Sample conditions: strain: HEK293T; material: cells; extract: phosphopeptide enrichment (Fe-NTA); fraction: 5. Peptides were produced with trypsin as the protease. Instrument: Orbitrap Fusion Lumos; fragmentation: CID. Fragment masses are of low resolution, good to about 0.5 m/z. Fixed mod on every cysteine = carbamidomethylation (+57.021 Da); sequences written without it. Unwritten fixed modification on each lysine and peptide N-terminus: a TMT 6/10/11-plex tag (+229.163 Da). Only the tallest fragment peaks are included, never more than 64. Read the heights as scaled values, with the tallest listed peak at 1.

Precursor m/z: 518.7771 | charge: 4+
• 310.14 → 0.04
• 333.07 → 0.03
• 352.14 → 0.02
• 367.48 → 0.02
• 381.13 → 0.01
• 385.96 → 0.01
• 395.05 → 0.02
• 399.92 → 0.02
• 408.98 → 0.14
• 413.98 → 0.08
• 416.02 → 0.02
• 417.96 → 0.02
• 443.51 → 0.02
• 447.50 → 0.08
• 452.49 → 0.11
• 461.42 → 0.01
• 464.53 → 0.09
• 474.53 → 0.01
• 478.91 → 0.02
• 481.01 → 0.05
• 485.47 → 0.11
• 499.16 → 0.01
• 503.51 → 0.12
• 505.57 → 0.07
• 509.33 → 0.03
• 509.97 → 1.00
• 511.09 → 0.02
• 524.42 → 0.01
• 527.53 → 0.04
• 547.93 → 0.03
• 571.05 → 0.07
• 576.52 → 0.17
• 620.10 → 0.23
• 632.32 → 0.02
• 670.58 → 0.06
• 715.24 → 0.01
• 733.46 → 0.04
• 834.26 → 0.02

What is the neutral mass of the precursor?
The neutral mass is 2071.079 Da, from (m/z − 1.00728) × 4.

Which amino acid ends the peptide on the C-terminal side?
Lysine, i.e. K.

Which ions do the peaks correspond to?
408.98 = b(6)-H2O^2; 417.96 = b(6)^2; 447.50 = y(8)^3; 452.49 = b(7)-H2O^2; 464.53 = y(4)^2; 527.53 = y(6)-H3PO4^2; 547.93 = y(5)^2; 571.05 = y(7)-H3PO4^2; 576.52 = y(6)^2; 620.10 = y(7)^2; 632.32 = b(4)

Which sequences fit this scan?
ASEDTTSGS[Phospho]PPKK (high, 95%)

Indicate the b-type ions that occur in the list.
b4 and b6.

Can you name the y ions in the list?
y4, y5, y6, y7 and y8.

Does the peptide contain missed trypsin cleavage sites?
1, located after K12.

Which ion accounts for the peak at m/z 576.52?
You are looking at y(6)^2 at m/z 576.52, which corresponds to the last 6 residues (GSPPKK), charge 2+.